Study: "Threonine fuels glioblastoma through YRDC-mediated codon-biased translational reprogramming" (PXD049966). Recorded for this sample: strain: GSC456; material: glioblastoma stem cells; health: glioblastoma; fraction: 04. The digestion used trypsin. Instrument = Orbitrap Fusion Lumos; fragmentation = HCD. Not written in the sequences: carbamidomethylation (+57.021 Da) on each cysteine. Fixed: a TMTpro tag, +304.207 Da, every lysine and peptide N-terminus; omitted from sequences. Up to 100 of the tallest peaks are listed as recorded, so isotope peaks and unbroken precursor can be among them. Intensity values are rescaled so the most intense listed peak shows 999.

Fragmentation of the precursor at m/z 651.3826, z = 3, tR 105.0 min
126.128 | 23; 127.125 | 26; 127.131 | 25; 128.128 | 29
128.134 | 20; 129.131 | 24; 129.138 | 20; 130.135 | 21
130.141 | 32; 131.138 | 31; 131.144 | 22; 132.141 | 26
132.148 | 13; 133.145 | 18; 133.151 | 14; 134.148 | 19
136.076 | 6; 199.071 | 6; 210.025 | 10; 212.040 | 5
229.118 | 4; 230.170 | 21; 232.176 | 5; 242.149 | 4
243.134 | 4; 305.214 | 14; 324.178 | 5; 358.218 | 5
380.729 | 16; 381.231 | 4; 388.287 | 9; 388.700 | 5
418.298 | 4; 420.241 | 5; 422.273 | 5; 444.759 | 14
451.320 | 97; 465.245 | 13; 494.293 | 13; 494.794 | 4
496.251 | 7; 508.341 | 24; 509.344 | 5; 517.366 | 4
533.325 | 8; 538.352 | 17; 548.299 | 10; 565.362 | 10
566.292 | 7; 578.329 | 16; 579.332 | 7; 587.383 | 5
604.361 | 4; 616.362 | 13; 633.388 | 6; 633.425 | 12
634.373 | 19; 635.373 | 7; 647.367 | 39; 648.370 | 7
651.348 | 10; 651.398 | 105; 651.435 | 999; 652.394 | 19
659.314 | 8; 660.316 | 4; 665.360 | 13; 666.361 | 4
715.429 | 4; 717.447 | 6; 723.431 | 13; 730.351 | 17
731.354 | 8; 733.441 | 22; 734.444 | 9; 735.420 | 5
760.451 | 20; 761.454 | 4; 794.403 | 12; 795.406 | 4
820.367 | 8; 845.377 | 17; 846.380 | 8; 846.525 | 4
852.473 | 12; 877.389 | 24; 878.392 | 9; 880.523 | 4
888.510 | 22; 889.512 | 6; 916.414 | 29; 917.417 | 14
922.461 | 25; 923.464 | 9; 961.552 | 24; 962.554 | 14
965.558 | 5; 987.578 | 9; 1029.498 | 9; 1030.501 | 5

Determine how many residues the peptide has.
13 residues in total.

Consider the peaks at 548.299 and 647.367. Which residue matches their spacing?
Peak-to-peak difference 99.068; matches valine (V), residue mass 99.068.

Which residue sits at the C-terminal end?
K = lysine.

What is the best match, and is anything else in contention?
AGDVIQVLEASNK
Certainty: 99%

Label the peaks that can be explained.
126.128 [reporter] | 127.125 [reporter] | 127.131 [reporter] | 128.128 [reporter] | 128.134 [reporter] | 129.131 [reporter] | 129.138 [reporter] | 130.135 [reporter] | 130.141 [reporter] | 131.138 [reporter] | 131.144 [reporter] | 132.141 [reporter] | 132.148 [reporter] | 133.145 [reporter] | 133.151 [reporter] | 134.148 [reporter] | 305.214 [tag ion] | 451.320 [y1+] | 548.299 [b3+] | 565.362 [y2+] | 647.367 [b4+] | 648.370 [b4+ 13C] | 723.431 [y4+] | 760.451 [b5+] | 761.454 [b5+ 13C] | 852.473 [y5+] | 888.510 [b6+] | 889.512 [b6+ 13C] | 965.558 [y6+] | 987.578 [b7+]